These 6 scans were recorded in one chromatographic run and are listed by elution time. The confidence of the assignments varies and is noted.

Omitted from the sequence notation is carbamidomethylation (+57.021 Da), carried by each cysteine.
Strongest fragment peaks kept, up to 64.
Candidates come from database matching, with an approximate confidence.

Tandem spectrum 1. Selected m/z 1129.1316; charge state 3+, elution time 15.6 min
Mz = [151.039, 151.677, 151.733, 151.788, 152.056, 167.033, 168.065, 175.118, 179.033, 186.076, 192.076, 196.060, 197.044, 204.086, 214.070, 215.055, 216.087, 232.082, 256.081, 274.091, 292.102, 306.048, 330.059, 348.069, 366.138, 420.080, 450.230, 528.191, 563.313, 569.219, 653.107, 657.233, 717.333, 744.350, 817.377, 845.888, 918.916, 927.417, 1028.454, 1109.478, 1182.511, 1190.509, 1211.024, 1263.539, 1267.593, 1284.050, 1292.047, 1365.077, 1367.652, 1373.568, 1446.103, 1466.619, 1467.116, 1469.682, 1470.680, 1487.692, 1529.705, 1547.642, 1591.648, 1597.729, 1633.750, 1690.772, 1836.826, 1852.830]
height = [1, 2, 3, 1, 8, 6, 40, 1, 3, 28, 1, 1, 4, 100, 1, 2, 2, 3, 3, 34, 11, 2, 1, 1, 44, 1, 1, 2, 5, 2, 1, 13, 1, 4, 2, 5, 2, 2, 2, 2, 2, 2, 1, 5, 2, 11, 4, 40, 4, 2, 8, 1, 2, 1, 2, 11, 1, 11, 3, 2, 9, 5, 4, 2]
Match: YKN(HexNAc5Hex4Fuc1NeuAc1)NSDISSTR
Posterior probability: 90%
PTMs: an N-glycan of composition HexNAc5Hex4Fuc1NeuAc1 on N3
Chemical formula: C133H217N23O78
Precursor error: +0.3 ppm
Backbone bonds with an ion: 3 of 10
Ion assignments: 204.086 HexNAc | 366.138 HexHexNAc | 168.065 HexNAc-2H2O | 274.091 NeuAc-H2O | 186.076 HexNAc-H2O | 657.233 HexHexNAcNeuAc | 292.102 NeuAc | 1487.692 Y1 | 1633.750 Y1+Fuc | 563.313 y5 | 845.888 Y2++ | 1690.772 Y2 | 744.350 Y1++ | 1836.826 Y2+Fuc | 918.916 Y2+Fuc++ | 528.191 Hex2HexNAc | 817.377 b7-H2O | 1852.830 Y3 | 450.230 y4 | 175.118 y1

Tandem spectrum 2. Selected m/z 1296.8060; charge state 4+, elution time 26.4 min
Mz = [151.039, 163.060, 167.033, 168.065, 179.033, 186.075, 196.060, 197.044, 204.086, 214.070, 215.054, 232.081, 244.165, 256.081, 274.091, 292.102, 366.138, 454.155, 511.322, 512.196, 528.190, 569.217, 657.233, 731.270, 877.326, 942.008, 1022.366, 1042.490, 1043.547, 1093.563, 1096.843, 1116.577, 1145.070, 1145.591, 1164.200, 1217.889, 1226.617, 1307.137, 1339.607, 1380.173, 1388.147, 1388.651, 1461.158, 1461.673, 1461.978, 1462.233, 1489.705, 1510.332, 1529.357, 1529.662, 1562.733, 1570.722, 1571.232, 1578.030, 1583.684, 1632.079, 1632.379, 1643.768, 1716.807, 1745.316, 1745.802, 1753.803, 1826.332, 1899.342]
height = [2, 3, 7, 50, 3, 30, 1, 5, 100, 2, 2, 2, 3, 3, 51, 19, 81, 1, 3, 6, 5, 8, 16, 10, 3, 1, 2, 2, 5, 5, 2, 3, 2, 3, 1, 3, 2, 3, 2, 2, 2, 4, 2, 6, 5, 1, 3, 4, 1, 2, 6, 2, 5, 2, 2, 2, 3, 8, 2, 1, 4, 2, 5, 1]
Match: none found

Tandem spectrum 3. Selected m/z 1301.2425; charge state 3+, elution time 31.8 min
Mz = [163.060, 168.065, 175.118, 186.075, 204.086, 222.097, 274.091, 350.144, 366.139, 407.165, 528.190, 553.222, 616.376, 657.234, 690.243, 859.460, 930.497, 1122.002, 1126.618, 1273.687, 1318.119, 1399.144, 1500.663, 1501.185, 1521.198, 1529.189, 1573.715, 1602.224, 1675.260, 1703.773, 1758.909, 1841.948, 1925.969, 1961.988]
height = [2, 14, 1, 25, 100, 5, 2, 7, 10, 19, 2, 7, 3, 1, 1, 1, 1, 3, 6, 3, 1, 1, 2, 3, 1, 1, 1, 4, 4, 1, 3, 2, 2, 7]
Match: NGSGAVFPVAGADVQTLR with an N-glycan of about 2143 Da, composition not settled
Posterior probability: 90%
Ion assignments: 204.086 HexNAc | 186.075 HexNAc-H2O | 168.065 HexNAc-2H2O | 366.139 HexHexNAc | 1961.988 Y1 | 1126.618 y11 | 616.376 y5 | 1273.687 y12 | 1758.909 Y0 | 528.190 Hex2HexNAc | 859.460 y8 | 930.497 y9 | 175.118 y1

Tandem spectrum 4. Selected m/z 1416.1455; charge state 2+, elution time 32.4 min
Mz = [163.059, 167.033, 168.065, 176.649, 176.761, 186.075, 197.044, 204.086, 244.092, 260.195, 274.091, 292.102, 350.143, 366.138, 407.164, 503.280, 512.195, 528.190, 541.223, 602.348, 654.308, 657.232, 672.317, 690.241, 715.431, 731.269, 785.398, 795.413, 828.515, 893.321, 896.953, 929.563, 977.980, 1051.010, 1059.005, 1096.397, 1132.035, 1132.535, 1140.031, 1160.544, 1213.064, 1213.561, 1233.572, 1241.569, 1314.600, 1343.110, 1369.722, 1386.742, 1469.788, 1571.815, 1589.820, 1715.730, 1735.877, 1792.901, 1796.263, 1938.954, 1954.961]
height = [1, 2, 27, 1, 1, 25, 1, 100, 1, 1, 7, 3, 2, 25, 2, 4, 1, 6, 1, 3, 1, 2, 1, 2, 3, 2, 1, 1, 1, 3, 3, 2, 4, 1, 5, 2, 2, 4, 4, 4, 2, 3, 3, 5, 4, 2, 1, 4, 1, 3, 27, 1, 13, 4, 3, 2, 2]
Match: EVNDTLLVNELK with an N-glycan of about 1445 Da, composition not settled
Posterior probability: 90%
Ion assignments: 204.086 HexNAc | 168.065 HexNAc-2H2O | 1589.820 Y1 | 366.138 HexHexNAc | 186.075 HexNAc-H2O | 1735.877 Y1+Fuc | 528.190 Hex2HexNAc | 1059.005 Y4++ | 503.280 y4 | 1140.031 Y5++ | 1386.742 Y0 | 1792.901 Y2 | 977.980 Y3++ | 602.348 y5 | 715.431 y6 | 896.953 Y2++ | 1954.961 Y3 | 1938.954 Y2+Fuc | 929.563 y8 | 541.223 b5-H2O | 795.413 Y1++ | 512.195 HexHexNAcFuc | 654.308 b6-H2O | 785.398 b7 | 260.195 y2 | 672.317 b6 | 828.515 y7 | 244.092 internal-NE

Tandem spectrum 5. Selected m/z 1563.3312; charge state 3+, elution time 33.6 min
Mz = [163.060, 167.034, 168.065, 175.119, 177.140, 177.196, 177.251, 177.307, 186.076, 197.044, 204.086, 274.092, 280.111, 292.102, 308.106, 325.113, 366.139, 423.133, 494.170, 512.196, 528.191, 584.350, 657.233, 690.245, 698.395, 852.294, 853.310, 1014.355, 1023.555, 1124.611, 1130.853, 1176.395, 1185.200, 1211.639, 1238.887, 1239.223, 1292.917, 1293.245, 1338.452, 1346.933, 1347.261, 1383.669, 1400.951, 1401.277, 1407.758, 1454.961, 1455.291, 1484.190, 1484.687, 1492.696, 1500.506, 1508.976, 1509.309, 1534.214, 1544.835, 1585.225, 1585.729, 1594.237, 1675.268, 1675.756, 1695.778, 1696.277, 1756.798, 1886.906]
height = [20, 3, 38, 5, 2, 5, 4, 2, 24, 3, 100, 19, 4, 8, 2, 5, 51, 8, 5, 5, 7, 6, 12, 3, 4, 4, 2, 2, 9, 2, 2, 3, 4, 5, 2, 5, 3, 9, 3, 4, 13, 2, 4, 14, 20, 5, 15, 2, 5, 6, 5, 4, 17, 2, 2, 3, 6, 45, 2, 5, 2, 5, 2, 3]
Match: CFDAMEVDALNSSHPVSTPVENPAQIR with an N-glycan of about 1703 Da, composition not settled, taking the precursor as the M+1 isotope peak
Posterior probability: 90%
Ion assignments: 204.086 HexNAc | 366.139 HexHexNAc | 1594.237 Y1++ | 168.065 HexNAc-2H2O | 186.076 HexNAc-H2O | 1407.758 y13 | 1023.555 y9 | 423.133 b3 | 528.191 Hex2HexNAc | 1492.696 Y0++ | 584.350 y5 | 175.119 y1 | 1239.223 Y4+++ M+1 | 1696.277 Y2++ M+1 | 1211.639 y11 | 494.170 b4 | 698.395 y6 | 280.111 a2 | 308.106 b2 | 1124.611 y10 | 1130.853 Y2+++ | 1695.778 Y2++ | 1238.887 Y4+++

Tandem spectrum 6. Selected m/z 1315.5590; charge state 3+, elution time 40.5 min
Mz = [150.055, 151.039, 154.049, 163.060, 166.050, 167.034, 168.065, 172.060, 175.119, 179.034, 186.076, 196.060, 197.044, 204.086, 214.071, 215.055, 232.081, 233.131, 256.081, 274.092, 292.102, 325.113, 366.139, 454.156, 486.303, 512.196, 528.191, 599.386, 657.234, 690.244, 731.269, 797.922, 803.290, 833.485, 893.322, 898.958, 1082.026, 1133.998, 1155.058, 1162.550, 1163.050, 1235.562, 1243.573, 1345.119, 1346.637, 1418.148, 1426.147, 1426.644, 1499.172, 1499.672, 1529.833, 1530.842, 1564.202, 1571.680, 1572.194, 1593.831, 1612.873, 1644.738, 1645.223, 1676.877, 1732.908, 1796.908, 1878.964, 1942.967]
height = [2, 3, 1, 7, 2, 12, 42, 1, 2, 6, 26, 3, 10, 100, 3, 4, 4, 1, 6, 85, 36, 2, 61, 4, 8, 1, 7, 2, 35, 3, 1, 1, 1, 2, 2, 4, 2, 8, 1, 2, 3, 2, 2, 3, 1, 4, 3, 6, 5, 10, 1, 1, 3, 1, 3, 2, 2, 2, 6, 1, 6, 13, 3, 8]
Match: M(ox)IEN(HexNAc4Hex5Fuc1NeuAc2)GSLSFLPTLR
Posterior probability: 90%
PTMs: oxidation on M1 and an N-glycan of composition HexNAc4Hex5Fuc1NeuAc2 on N4
Chemical formula: C160H262N24O87S
Precursor error: +0.4 ppm
Backbone bonds with an ion: 4 of 13
Ion assignments: 204.086 HexNAc | 274.092 NeuAc-H2O | 366.139 HexHexNAc | 168.065 HexNAc-2H2O | 292.102 NeuAc | 657.234 HexHexNAcNeuAc | 186.076 HexNAc-H2O | 1796.908 Y1 | 486.303 y4 | 1942.967 Y1+Fuc | 528.191 Hex2HexNAc | 898.958 Y1++ | 1163.050 Y4++ M+1 | 833.485 y7 | 175.119 y1 | 599.386 y5 | 1162.550 Y4++ | 1593.831 Y0 | 1243.573 Y5++ | 512.196 HexHexNAcFuc | 233.131 a2

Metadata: Tissue samples come in paired C and N pieces from nine donors (G2–G10), possibly cancer and adjacent normal tissue. Plasma and RB samples were processed in triplicate with additional pretreatment variants (SMSC, RPR). Protein digestion was performed with trypsin. Fragmentation type: HCD.